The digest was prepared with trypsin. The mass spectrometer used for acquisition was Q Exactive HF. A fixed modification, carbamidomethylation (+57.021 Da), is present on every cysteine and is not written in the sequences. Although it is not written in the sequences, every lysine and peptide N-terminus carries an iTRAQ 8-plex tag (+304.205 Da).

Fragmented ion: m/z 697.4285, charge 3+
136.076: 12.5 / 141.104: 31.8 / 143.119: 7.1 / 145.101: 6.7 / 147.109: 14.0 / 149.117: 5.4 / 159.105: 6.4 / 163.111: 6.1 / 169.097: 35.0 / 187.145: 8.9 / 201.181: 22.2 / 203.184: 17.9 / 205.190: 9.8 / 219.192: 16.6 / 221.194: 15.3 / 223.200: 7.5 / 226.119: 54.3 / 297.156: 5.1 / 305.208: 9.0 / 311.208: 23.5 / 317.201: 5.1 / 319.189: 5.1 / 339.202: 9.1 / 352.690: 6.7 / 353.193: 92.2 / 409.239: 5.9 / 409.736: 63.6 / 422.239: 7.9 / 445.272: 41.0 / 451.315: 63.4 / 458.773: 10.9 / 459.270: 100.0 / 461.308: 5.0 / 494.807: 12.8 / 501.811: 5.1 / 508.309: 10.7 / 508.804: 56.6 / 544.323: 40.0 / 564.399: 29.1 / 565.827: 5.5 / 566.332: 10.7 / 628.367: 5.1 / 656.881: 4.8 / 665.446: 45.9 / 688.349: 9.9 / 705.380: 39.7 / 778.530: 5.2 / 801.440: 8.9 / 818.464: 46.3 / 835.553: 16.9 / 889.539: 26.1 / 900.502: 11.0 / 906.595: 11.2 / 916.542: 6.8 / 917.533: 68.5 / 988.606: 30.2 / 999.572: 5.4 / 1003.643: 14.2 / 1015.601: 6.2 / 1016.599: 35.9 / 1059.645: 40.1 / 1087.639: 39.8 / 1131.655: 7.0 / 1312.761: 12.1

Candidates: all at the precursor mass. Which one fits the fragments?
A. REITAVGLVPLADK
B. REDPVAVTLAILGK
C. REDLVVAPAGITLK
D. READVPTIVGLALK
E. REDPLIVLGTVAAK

Candidate C, REDLVVAPAGITLK. Series b and y, matched ions: 3 for A, 4 for B, 21 for C, 3 for D and 4 for E.

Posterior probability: 99%
Ion assignments:
141.104 → internal-AP-CO
169.097 → internal-AP
226.119 → internal-PAG
297.156 → internal-APAG
339.202 → internal-VAPA
353.193 → b3 2+
409.736 → b4 2+
451.315 → y1
459.270 → b5 2+
461.308 → b1
508.804 → b6 2+
544.323 → b7 2+
564.399 → y2
628.367 → b9 2+
656.881 → b10 2+
665.446 → y3
688.349 → b3-NH3
705.380 → b3
778.530 → y4
801.440 → b4-NH3
818.464 → b4
835.553 → y5
889.539 → a5
900.502 → b5-NH3
906.595 → y6
917.533 → b5
988.606 → a6
999.572 → b6-NH3
1003.643 → y7
1016.599 → b6
1059.645 → a7
1087.639 → b7
1312.761 → b10